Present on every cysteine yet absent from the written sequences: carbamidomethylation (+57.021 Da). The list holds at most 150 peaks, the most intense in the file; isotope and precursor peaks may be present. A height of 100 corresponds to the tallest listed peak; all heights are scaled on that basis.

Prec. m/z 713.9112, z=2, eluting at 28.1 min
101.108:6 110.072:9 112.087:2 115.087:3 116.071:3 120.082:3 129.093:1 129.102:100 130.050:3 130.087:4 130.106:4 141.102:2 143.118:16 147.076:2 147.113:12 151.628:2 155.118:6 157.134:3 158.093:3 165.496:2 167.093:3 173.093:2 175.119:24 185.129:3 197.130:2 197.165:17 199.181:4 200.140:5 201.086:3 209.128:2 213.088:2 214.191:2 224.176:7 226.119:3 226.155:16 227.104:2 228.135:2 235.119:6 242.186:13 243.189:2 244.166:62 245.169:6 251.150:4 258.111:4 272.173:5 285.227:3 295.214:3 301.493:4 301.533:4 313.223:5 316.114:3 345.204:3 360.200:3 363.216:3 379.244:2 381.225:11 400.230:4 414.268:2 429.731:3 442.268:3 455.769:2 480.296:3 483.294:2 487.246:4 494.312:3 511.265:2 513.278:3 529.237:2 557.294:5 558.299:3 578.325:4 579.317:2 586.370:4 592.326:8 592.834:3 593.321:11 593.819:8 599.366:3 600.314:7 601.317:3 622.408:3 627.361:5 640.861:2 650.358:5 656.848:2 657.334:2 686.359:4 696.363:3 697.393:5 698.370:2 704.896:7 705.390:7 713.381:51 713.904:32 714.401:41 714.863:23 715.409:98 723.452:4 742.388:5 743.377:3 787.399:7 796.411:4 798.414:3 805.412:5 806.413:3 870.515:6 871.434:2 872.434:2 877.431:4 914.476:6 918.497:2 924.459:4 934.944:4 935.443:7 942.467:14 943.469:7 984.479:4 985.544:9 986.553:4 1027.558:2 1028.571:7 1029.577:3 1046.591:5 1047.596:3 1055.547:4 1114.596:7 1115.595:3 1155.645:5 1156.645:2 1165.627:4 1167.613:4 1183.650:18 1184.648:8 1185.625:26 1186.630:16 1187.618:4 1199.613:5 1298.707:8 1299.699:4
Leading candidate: KIAEDFTKLHPK (very strong, 99%)
Modified residues: none
Precursor error: +6.9 ppm
Intensity explained: 55%
Protein match: Extracellular solute-binding protein (OGH68_28780, A0ABY6IGM8)
Residues: 57-68
Protein's organism: Streptomyces peucetius
Measured neutral mass: 1425.808 Da
Order taken from the database: none
Annotation:
* 101.108 = a1
* 110.072 = immonium H
* 120.082 = immonium F
* 129.102 = y1-H2O
* 130.087 = y1-NH3
* 130.106 = y1-H2O isotope
* 147.113 = y1
* 157.134 = internal IA-CO
* 173.093 = internal AE-CO
* 185.129 = internal IA
* 201.086 = internal AE
* 214.191 = a2
* 224.176 = b2-H2O
* 226.155 = y2-H2O
* 235.119 = internal HP
* 242.186 = b2
* 243.189 = b2 isotope
* 244.166 = y2
* 245.169 = y2 isotope
* 251.150 = internal LH
* 285.227 = a3
* 295.214 = b3-H2O
* 313.223 = b3
* 316.114 = internal AED
* 363.216 = y3-H2O
* 379.244 = internal KLH
* 381.225 = y3
* 414.268 = a4
* 442.268 = b4
* 480.296 = internal TKLH
* 494.312 = y4
* 557.294 = b5
* 558.299 = b5 isotope
* 592.326 = b10++
* 593.321 = y10++
* 593.819 = y10++ isotope
* 622.408 = y5
* 640.861 = b11++
* 686.359 = b6-H2O
* 704.896 = prec-H2O++
* 713.904 = prec++
* 714.401 = prec++ isotope
* 723.452 = y6
* 787.399 = b7-H2O
* 805.412 = b7
* 806.413 = b7 isotope
* 870.515 = y7
* 985.544 = y8
* 986.553 = y8 isotope
* 1028.571 = b9-H2O
* 1029.577 = b9-H2O isotope
* 1046.591 = b9
* 1047.596 = b9 isotope
* 1114.596 = y9
* 1115.595 = y9 isotope
* 1165.627 = b10-H2O
* 1167.613 = y10-H2O
* 1183.650 = b10
* 1184.648 = b10 isotope
* 1185.625 = y10
* 1186.630 = y10 isotope
* 1298.707 = y11

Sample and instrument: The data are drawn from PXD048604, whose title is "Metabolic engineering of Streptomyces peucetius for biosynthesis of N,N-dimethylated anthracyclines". Sampled organism(s): Streptomyces peucetius subsp. caesius. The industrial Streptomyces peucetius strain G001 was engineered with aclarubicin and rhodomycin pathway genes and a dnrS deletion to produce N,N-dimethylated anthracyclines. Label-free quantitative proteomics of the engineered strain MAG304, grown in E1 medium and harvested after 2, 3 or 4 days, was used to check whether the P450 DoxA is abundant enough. Enzymatic digestion was performed using trypsin. MS/MS on Q Exactive HF, fragmentation by HCD.